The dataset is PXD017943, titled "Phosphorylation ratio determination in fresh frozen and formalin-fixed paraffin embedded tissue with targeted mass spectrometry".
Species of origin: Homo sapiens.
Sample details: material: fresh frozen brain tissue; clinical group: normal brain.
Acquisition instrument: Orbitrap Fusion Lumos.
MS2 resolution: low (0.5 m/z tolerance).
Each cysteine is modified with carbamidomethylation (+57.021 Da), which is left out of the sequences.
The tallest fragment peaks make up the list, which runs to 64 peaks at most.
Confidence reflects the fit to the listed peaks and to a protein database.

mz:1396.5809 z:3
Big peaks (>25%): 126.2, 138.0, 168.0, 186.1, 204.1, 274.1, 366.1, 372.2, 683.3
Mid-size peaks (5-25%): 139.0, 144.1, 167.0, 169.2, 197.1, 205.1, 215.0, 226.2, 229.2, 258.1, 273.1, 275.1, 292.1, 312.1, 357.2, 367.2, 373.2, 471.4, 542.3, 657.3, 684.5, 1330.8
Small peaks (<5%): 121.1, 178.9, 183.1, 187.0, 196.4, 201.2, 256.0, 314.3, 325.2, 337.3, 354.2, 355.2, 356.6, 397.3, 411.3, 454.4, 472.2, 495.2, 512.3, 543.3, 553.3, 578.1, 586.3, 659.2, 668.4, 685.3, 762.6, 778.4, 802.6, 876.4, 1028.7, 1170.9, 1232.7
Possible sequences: no reliable match
Precursor neutral mass: 4186.721 Da